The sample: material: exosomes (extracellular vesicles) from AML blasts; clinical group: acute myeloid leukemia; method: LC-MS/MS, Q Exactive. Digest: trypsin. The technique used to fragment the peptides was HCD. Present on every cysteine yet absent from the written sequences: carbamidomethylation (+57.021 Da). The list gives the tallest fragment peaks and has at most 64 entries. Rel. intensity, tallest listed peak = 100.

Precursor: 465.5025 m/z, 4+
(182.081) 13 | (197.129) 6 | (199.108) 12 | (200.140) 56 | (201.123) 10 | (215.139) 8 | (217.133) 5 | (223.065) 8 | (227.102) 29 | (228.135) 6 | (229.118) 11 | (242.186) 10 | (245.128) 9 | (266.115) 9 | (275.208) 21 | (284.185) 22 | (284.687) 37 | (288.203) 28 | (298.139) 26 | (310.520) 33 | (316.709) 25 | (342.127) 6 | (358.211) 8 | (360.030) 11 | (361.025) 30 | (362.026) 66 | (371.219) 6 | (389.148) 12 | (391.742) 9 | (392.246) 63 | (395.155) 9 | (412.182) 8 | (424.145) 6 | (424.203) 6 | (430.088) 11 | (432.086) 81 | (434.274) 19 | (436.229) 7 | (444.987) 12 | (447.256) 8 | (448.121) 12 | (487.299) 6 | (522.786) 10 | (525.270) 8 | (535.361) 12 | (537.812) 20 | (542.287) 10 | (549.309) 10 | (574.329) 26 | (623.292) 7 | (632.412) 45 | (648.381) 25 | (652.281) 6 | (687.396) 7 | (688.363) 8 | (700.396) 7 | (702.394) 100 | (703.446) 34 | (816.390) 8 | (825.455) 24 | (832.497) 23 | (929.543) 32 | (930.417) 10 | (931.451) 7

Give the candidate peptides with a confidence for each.
NGKEICLDPEAPFLKK 0.99

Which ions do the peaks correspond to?
- 275.208: y2
- 298.139: int. PEA
- 310.520: y8^3+
- 316.709: y5^2+
- 342.127: int. DPE
- 358.211: int. PFL
- 389.148: int. CLD
- 412.182: b4-17
- 522.786: y9^2+
- 525.270: b5-17
- 535.361: y4
- 542.287: b5
- 632.412: y5
- 703.446: y6
- 832.497: y7
- 929.543: y8
- 930.417: b8

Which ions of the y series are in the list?
y2, y4, y5, y6, y7, y8 and y9.